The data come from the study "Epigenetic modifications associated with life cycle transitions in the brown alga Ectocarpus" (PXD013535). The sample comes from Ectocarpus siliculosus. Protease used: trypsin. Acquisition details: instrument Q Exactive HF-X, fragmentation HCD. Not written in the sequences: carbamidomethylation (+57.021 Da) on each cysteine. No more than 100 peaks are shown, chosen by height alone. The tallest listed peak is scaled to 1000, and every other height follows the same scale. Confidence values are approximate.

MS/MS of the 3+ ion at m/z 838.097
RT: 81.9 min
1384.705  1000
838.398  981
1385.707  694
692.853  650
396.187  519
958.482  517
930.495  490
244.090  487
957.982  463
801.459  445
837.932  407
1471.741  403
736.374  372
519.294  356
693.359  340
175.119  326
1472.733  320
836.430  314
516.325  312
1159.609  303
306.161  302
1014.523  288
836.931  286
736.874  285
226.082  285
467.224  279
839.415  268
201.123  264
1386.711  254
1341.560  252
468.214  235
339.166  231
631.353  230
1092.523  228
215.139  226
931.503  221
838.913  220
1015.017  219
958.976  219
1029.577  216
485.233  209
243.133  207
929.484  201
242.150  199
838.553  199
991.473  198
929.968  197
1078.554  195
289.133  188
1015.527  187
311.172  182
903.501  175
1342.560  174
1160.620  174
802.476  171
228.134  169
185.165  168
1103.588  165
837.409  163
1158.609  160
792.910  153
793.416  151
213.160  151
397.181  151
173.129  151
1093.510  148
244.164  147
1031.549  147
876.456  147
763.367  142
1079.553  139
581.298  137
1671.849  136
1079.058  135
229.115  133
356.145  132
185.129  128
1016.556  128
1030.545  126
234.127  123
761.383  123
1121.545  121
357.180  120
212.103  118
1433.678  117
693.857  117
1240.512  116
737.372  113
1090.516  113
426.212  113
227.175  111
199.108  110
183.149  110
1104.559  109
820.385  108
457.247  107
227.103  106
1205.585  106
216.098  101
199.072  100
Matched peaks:
175.119 → y(1) +R
516.325 → y(5)
631.353 → y(6) +D
801.459 → y(8) +GL
930.495 → y(9) +E
1029.577 → y(10) +V
1158.609 → y(11) +E
1384.705 → y(13) +PE
692.853 → y(13)(2+)
1471.741 → y(14) +S
736.374 → y(14)(2+)
792.910 → y(15)(2+) +L
1671.849 → y(16) +S
836.430 → y(16)(2+)
929.484 → y(17)(2+) +W
957.982 → y(18)(2+) +G
1014.523 → y(19)(2+) +L
1078.554 → y(21)(2+) +GA
244.090 → b(2) +EN
357.180 → b(3) +L
485.233 → b(5) +GA
457.247 → y(9)-NH3(2+)
226.082 → b(2)-H2O
339.166 → b(3)-H2O
396.187 → b(4)-H2O
467.224 → b(5)-H2O
468.214 → b(5)-NH3
581.298 → b(6)-NH3
216.098 → a(2)
173.129 → internal SL-CO
185.129 → internal AL
199.108 → internal PE-CO
201.123 → internal SL
227.103 → internal PE
228.134 → internal NL
242.150 → internal LGA
356.145 → internal PEE
693.359 → y(13)(2+) isotope
693.857 → y(13)(2+) 2nd isotope
736.874 → y(14)(2+) isotope
737.372 → y(14)(2+) 2nd isotope
793.416 → y(15)(2+) isotope
836.931 → y(16)(2+) isotope
931.503 → y(9) isotope
958.482 → y(18)(2+) isotope
958.976 → y(18)(2+) 2nd isotope
1015.017 → y(19)(2+) isotope
1015.527 → y(19)(2+) 2nd isotope
1079.058 → y(21)(2+) isotope
1079.553 → y(21)(2+) 2nd isotope
1385.707 → y(13) isotope
1386.711 → y(13) 2nd isotope
1472.733 → y(14) isotope
ID: ENLGALGWSLSPEEVEGLDAAAKR, probability 0.99
Elemental formula: C109H174N30O38
Monoisotopic mass: 2511.2605 Da
Backbone bonds with an ion: 16 of 23
Taxon: Ectocarpus siliculosus
Measured neutral mass: 2511.269 Da
Order not shown by the fragments: E1-N2, G4-A5, P12-E13, G17-L18, A20-K23